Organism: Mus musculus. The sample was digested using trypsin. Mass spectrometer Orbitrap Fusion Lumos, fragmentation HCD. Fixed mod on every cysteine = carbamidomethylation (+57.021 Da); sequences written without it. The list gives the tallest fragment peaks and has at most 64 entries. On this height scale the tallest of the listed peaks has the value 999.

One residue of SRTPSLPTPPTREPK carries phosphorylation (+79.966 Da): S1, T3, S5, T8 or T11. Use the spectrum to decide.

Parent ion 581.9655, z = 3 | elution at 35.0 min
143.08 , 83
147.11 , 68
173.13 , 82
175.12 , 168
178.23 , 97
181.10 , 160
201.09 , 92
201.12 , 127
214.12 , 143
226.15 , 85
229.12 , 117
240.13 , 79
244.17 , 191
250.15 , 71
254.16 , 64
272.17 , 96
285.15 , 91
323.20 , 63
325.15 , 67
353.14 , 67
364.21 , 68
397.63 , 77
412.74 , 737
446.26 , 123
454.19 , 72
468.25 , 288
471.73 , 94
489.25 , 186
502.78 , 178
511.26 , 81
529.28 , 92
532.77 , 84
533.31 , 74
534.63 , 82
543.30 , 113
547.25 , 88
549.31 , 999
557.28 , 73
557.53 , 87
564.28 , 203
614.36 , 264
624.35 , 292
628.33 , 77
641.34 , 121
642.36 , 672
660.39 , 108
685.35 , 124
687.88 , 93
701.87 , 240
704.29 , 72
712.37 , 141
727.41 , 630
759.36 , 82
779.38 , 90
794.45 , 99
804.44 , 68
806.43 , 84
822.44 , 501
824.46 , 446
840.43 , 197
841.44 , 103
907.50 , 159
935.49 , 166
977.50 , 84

T8 accounts for b5 at 529.28 and b6 at 642.36, which S5 cannot do. T8 fits y7(2+) at 412.74, y6 at 727.41 and y7 at 824.46; the alternative, T11, fails to. The evidence from b5 at 529.28 and b6 at 642.36 fits T8 and not T3. The modification is placed on T8, which gives SRTPSLPT[+79.9663]PPTREPK.

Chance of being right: 0.99
Matched peaks:
147.11	y1
173.13	int. SL-28
201.12	int. SL
226.15	y2-18
244.17	y2
364.21	y6(2+)
412.74	y7(2+)
502.78	y9-98(2+)
511.26	b5-18
529.28	b5
549.31	precursor-98(3+)
614.36	a6
624.35	b6-18
642.36	b6
701.87	b13-98(2+)
727.41	y6
822.44	b8-98
824.46	y7
907.50	y8-98